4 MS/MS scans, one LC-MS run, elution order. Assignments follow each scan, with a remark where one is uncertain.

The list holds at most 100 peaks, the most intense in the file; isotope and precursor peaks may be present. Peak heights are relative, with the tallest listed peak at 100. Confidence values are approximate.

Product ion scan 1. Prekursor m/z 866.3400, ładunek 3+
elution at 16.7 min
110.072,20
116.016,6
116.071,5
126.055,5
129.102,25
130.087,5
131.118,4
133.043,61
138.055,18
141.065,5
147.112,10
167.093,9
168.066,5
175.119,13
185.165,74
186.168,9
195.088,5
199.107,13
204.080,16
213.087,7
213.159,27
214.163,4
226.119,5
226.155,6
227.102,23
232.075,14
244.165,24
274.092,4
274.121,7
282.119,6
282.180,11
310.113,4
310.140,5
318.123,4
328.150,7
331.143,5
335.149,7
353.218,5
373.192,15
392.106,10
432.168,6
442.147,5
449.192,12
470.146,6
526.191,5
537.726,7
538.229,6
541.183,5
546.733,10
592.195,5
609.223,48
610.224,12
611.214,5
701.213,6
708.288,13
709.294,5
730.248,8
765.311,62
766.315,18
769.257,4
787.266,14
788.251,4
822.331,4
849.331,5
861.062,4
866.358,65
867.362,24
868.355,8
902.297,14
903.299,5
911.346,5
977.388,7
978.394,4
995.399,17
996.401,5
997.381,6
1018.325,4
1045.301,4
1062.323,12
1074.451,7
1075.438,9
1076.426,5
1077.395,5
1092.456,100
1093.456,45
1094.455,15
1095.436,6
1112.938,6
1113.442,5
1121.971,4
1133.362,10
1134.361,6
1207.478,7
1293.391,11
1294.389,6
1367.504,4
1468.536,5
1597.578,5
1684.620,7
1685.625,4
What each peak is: 110.07 [imm(H)], 133.04 [imm(C(cam))], 167.09 [int(GH-CO)], 175.12 [y1], 185.17 [a2], 186.17 [a2 isotope], 195.09 [int(GH)], 199.11 [int(PE-CO)], 204.08 [int(C[Carbamidomethyl]A-CO)], 213.09 [int(DP)], 213.16 [b2], 214.16 [b2 isotope], 227.10 [int(PE)], 232.08 [int(C[Carbamidomethyl]A)], 274.12 [int(LC[Carbamidomethyl])], 282.12 [int(GHS)], 310.11 [int(N[Deamidated]GH)], 310.14 [int(PET-H2O)], 318.12 [y2-NH3], 328.15 [int(PET)], 335.15 [y2], 373.19 [b3], 392.11 [int(C[Carbamidomethyl]AC[Carbamidomethyl])], 432.17 [y3-NH3], 449.19 [y3], 470.15 [int(C[Carbamidomethyl]N[Deamidated]GH)], 537.73 [y9-H2O 2+], 538.23 [y9-H2O 2+ isotope], 546.73 [y9 2+], 592.20 [y4-NH3], 609.22 [y4], 610.22 [y4 isotope], 708.29 [y5], 709.29 [y5 isotope], 765.31 [y6], 766.32 [y6 isotope], 849.33 [y7-NH3], 911.35 [y15 2+], 977.39 [y8-H2O], 978.39 [y8-H2O isotope], 995.40 [y8], 996.40 [y8 isotope], 997.38 [y17 2+], 1074.45 [y9-H2O], 1075.44 [y9-NH3], 1077.40 [y18 2+], 1092.46 [y9], 1093.46 [y9 isotope], 1094.46 [y9 2nd isotope], 1207.48 [y10], 1367.50 [y11], 1468.54 [y12], 1597.58 [y13], 1684.62 [y14], 1685.63 [y14 isotope]
Top candidate: VLC[Carbamidomethyl]AC[Carbamidomethyl]N[Deamidated]GHSETC[Carbamidomethyl]DPETGVC[Carbamidomethyl]NC[Carbamidomethyl]R - 0.99
Modified residues: carbamidomethylation on C3, carbamidomethylation on C5, deamidation on N6, carbamidomethylation on C12, carbamidomethylation on C19 and carbamidomethylation on C21
Intensity explained: 67%
Bonds covered: 18 of 21
Protein: Laminin subunit gamma-1 (LAMC1, P11047)
Neutral mass: 2595.998 Da
Order not shown by the fragments: V1-L2, N6-G7, E15-T16

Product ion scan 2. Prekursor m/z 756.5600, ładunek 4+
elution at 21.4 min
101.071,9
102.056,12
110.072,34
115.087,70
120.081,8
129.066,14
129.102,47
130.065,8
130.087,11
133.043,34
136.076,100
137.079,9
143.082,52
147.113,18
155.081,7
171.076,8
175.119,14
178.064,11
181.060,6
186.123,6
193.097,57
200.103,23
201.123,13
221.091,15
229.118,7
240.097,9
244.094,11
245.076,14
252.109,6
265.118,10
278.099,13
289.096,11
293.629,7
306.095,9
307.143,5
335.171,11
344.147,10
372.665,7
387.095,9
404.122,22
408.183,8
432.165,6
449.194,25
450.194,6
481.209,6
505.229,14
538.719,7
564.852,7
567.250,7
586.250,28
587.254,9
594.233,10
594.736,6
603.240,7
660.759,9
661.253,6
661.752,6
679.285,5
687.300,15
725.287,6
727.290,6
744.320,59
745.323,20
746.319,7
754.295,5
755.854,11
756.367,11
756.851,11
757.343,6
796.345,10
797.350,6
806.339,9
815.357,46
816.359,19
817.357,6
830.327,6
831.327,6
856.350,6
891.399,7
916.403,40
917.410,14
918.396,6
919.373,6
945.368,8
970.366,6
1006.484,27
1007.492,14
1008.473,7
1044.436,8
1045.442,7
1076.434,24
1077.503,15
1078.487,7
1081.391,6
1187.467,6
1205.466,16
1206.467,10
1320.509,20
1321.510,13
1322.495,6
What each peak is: 101.07 [imm(Q)], 102.06 [imm(E)], 110.07 [imm(H)], 115.09 [a2], 129.07 [int(AG)], 133.04 [imm(C(cam))], 136.08 [imm(Y)], 137.08 [imm(Y) isotope], 143.08 [b2], 175.12 [y1], 193.10 [int(GY-CO)], 200.10 [b3], 201.12 [int(DI-CO)], 221.09 [int(GY)], 229.12 [int(DI)], 244.09 [int(QD)], 245.08 [int(DE)], 252.11 [int(HN)], 289.10 [int(C[Carbamidomethyl]Q)], 293.63 [y4 2+], 344.15 [int(DID)], 372.67 [y6 2+], 404.12 [int(C[Carbamidomethyl]QD)], 408.18 [y7 2+], 432.17 [y3-NH3], 449.19 [y3], 450.19 [y3 isotope], 538.72 [y9 2+], 586.25 [y4], 587.25 [y4 isotope], 594.23 [y10-H2O 2+], 594.74 [y10-H2O 2+ isotope], 603.24 [y10 2+], 660.76 [y11 2+], 687.30 [y5], 727.29 [y6-NH3], 744.32 [y6], 745.32 [y6 isotope], 746.32 [y6 2nd isotope], 815.36 [y7], 816.36 [y7 isotope], 817.36 [y7 2nd isotope], 830.33 [y14-NH3 2+], 916.40 [y8], 917.41 [y8 isotope], 1076.43 [y9], 1187.47 [y10-H2O], 1205.47 [y10], 1206.47 [y10 isotope], 1320.51 [y11], 1321.51 [y11 isotope]
Top candidate: AAGYEQSEHNVC[Carbamidomethyl]QDIDEC[Carbamidomethyl]TAGTHNC[Carbamidomethyl]R as its M+1 isotope - 0.90
Modified residues: carbamidomethylation on C12, carbamidomethylation on C18 and carbamidomethylation on C25
Intensity explained: 68%
Bonds covered: 12 of 25
Protein: EGF-containing fibulin-like extracellular matrix protein 1 (EFEMP1, Q12805)
Neutral mass: 3022.211 Da (M+1 peak)
Order not shown by the fragments: Y4-I15, N24-C25

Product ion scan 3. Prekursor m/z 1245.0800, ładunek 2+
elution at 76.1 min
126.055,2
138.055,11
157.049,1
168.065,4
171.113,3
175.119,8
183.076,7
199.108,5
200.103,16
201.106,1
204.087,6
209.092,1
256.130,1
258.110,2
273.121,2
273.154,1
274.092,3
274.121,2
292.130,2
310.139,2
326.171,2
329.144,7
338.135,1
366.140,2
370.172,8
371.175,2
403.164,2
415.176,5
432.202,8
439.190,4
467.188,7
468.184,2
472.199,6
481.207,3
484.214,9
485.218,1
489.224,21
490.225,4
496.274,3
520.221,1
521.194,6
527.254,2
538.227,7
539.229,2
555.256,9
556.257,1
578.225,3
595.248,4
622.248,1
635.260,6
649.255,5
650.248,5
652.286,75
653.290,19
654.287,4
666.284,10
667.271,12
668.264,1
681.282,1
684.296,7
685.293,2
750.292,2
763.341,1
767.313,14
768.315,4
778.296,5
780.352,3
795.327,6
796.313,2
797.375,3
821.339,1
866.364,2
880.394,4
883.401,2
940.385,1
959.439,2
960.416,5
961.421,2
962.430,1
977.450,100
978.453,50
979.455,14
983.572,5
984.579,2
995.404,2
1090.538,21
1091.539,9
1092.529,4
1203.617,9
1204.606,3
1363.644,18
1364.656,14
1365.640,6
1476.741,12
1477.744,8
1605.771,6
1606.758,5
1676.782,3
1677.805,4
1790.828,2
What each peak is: 171.11 [int(PT-CO)], 175.12 [y1], 183.08 [b2-NH3], 199.11 [int(PT)], 200.10 [b2], 201.11 [b2 isotope], 256.13 [int(PTG)], 258.11 [int(QE)], 273.12 [int(TGN)], 274.12 [int(IC[Carbamidomethyl])], 326.17 [int(PLD)], 329.14 [b3], 370.17 [int(PTGN)], 371.18 [int(PTGN) isotope], 403.16 [int(EIC[Carbamidomethyl])], 415.18 [y3-NH3], 432.20 [y3], 472.20 [y4-NH3], 484.21 [int(PTGNN)], 485.22 [int(PTGNN) isotope], 489.22 [y4], 490.23 [y4 isotope], 635.26 [y5-NH3], 652.29 [y5], 653.29 [y5 isotope], 654.29 [y5 2nd isotope], 681.28 [b7-NH3], 750.29 [y6-NH3], 767.31 [y6], 768.32 [y6 isotope], 795.33 [b8-NH3], 866.36 [b9-NH3], 880.39 [y7], 883.40 [b9], 959.44 [y8-H2O], 960.42 [y8-NH3], 961.42 [y8-NH3 isotope], 962.43 [y8-NH3 2nd isotope], 977.45 [y8], 978.45 [y8 isotope], 979.46 [y8 2nd isotope], 995.40 [b10-NH3], 1090.54 [y9], 1091.54 [y9 isotope], 1203.62 [y10], 1363.64 [y11], 1364.66 [y11 isotope], 1476.74 [y12], 1477.74 [y12 isotope], 1605.77 [y13]
Top candidate: AQEPTGNNAEIC[Carbamidomethyl]LLPLDYGPC[Carbamidomethyl]R as its M+1 isotope - 0.75 / AQEPTGN[Deamidated]NAEIC[Carbamidomethyl]LLPLDYGPC[Carbamidomethyl]R - 0.10 / AQEPTGNN[Deamidated]AEIC[Carbamidomethyl]LLPLDYGPC[Carbamidomethyl]R - 0.05
Protein: Tissue factor pathway inhibitor 2 (TFPI2, P48307)
Neutral mass: 2488.145 Da (M+1 peak)

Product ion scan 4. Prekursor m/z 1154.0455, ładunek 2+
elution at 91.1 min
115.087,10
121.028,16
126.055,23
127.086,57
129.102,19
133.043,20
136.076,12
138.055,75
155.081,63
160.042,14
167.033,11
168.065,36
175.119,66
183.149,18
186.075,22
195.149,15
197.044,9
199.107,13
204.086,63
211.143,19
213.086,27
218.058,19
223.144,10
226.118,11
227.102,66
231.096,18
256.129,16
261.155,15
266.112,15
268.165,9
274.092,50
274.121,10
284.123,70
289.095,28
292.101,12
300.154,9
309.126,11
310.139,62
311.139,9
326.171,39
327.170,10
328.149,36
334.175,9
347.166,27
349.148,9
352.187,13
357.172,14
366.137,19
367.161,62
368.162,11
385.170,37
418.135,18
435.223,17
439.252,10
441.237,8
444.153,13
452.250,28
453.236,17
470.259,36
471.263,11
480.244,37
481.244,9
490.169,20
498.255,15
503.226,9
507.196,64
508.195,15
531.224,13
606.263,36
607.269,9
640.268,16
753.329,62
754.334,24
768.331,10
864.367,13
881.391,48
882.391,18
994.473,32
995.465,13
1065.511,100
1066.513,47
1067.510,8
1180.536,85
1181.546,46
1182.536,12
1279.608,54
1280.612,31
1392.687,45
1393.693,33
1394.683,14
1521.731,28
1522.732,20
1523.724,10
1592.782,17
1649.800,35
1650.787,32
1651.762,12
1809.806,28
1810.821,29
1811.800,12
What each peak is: 127.09 [a2], 133.04 [imm(C(cam))], 155.08 [b2], 175.12 [y1], 199.11 [int(PE-CO)], 213.09 [int(ET-H2O)], 218.06 [int(C[Carbamidomethyl]G)], 227.10 [int(PE)], 231.10 [int(ET)], 256.13 [a3], 266.11 [b3-H2O], 274.12 [int(LC[Carbamidomethyl])], 284.12 [b3], 289.10 [int(C[Carbamidomethyl]GA)], 300.15 [int(DAL)], 310.14 [int(PET-H2O)], 311.14 [int(PET-H2O) isotope], 328.15 [int(PET)], 347.17 [y3], 367.16 [b4-H2O], 368.16 [b4-H2O isotope], 385.17 [b4], 418.14 [int(C[Carbamidomethyl]GAE)], 470.26 [a5], 471.26 [a5 isotope], 480.24 [b5-H2O], 481.24 [b5-H2O isotope], 490.17 [y4-NH3], 498.26 [b5], 507.20 [y4], 508.20 [y4 isotope], 606.26 [y5], 607.27 [y5 isotope], 640.27 [b6-H2O], 753.33 [y6], 754.33 [y6 isotope], 768.33 [b8-H2O], 864.37 [y7-NH3], 881.39 [y7], 882.39 [y7 isotope], 994.47 [y8], 1065.51 [y9], 1066.51 [y9 isotope], 1067.51 [y9 2nd isotope], 1180.54 [y10], 1181.55 [y10 isotope], 1279.61 [y11], 1280.61 [y11 isotope], 1392.69 [y12], 1393.69 [y12 isotope], 1521.73 [y13], 1522.73 [y13 isotope], 1523.72 [y13 2nd isotope], 1592.78 [y14], 1649.80 [y15], 1809.81 [y16], 1810.82 [y16 isotope]
Top candidate: GPETLC[Carbamidomethyl]GAELVDALQFVC[Carbamidomethyl]GDR - 0.99
Modified residues: carbamidomethylation on C6 and carbamidomethylation on C18
Intensity explained: 70%
Bonds covered: 18 of 20
Protein: Insulin-like growth factor 1 (IGF1, P05019)
Neutral mass: 2306.076 Da
Order not shown by the fragments: G1-P2, G19-D20

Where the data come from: In terms of species, the sample is from Homo sapiens. Recorded for this sample: strain: HUVEC (primary human umbilical vein endothelial cells); material: cell culture supernatant (secretome); treatment: interleukin-1 beta; method: shotgun LC-MS/MS, Q Exactive. MS/MS fragmentation: HCD.